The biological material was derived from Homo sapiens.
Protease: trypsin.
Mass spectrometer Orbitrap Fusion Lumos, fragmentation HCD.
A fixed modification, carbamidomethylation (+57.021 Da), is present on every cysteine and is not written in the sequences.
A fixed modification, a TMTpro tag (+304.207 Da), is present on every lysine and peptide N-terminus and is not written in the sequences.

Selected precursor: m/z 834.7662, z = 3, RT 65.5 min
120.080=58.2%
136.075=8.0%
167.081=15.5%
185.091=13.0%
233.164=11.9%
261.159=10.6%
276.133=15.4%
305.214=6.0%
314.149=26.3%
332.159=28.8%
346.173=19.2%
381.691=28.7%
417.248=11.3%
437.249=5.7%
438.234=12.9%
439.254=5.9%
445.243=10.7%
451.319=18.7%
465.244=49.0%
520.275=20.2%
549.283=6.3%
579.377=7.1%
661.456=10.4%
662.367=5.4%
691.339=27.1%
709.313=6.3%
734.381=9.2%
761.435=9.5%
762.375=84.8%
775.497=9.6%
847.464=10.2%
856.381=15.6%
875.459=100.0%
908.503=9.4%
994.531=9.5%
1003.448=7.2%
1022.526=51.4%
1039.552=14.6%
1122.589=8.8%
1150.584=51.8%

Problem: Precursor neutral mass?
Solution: Take the m/z, subtract 1.00728, multiply what remains by 3, and you get 2501.277 Da.

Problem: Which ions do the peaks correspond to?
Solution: 451.319 -> y1, 579.377 -> y2, 775.497 -> y4, 549.283 -> b2, 709.313 -> b3, 856.381 -> b4, 1003.448 -> b5, 437.249 -> y5-NH3²⁺, 120.080 -> imm. F, 136.075 -> imm. Y, 305.214 -> cleaved tag

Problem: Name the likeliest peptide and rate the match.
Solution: EDCFFYSLVFDPVQK
Certainty: 0.99

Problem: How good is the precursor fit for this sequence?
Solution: Since the calculated m/z is 834.7672, the error works out to -1.2 ppm.

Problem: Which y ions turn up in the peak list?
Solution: y1, y2 and y4.

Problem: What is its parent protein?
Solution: Metastasis-associated protein MTA2 (MTA2, O94776), residues 124 to 138.